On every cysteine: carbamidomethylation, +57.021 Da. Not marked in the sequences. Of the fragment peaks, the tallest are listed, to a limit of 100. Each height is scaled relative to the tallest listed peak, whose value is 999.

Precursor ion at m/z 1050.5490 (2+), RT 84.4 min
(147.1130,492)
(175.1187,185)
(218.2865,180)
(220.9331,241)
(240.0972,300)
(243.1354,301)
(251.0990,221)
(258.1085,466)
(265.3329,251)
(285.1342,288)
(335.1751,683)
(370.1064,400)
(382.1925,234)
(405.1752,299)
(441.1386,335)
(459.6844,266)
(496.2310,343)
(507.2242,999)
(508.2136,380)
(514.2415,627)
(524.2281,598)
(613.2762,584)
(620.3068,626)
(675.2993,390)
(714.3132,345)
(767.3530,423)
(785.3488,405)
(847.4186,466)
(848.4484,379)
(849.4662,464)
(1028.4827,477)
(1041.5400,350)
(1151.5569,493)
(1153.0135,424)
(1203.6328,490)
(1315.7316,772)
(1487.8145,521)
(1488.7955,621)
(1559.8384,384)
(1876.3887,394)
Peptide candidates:
* EQFHATAIEILNLLGDGMK, secure
PTMs: none
Elemental formula: C93H150N24O29S
Theoretical neutral mass: 2099.0721 Da
Neutral mass: 2099.083 Da
Residues the ladder does not order: E1-Q2, H4-A5, I8-E9, N12-L13, G15-D16, G17-M18
What each peak is: 147.1130 is y1 | 240.0972 is b2-H2O | 243.1354 is internal IE | 258.1085 is b2 | 285.1342 is internal FH | 335.1751 is y3 | 405.1752 is b3 | 507.2242 is y5 | 514.2415 is b9(2+) | 524.2281 is b4-H2O | 613.2762 is b5 | 620.3068 is y6 | 714.3132 is b6 | 767.3530 is b7-H2O | 785.3488 is b7 | 847.4186 is y8 | 848.4484 is y16(2+) | 1041.5400 is precursor-H2O(2+) | 1315.7316 is y12 | 1487.8145 is y14

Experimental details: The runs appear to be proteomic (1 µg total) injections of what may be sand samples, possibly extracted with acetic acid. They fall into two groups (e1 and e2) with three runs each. The proteins underwent trypsin digestion. Fragmentation | HCD.